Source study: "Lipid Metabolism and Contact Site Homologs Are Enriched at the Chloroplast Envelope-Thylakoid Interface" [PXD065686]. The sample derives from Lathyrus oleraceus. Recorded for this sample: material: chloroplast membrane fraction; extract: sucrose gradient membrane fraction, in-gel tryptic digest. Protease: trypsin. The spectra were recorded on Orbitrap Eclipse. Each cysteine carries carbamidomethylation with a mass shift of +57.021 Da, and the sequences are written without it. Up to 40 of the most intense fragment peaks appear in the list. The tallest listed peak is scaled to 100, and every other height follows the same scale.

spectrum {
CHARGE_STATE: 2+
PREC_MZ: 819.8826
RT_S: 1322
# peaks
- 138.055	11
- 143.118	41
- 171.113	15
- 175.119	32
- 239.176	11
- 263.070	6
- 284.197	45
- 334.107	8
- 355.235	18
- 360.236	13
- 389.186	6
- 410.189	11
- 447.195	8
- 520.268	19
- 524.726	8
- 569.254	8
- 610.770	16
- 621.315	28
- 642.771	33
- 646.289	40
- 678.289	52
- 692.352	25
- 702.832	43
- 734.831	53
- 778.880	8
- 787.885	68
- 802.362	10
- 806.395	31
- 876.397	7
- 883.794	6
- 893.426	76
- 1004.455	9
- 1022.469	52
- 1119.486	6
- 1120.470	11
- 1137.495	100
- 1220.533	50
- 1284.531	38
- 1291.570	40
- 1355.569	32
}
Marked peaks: 175.119 = y1; 360.236 = y3; 520.268 = y4; 621.315 = y5; 692.352 = y6; 806.395 = y7; 893.426 = y8; 1022.469 = y9; 1137.495 = y10; 569.254 = y10²⁺; 1284.531 = y11; 642.771 = y11²⁺; 1355.569 = y12; 678.289 = y12²⁺; 734.831 = y13²⁺; 171.113 = b2; 284.197 = b3; 355.235 = b4; 876.397 = y8-NH3; 1004.455 = y9-H2O; 1120.470 = y10-NH3; 1220.533 = y11-CH4SO; 610.770 = y11-CH4SO²⁺; 1291.570 = y12-CH4SO; 646.289 = y12-CH4SO²⁺; 702.832 = y13-CH4SO²⁺; 143.118 = a2; 787.885 = prec-CH4SO²⁺; 263.070 = internal M(ox)D; 334.107 = internal AM(ox)D; 447.195 = internal LAM(ox)D
Likeliest peptide: GILAM(ox)DESNATCGKR
Certainty: very high, 99%
Runners-up: none in contention
PTMs: oxidation on M5; Monoisotopic mass: 1637.7501 Da; Backbone bonds with an ion: 12 of 14; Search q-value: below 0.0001; Precursor neutral mass: 1637.751 Da; Stretches of unproven order: G1-I2, G13-K14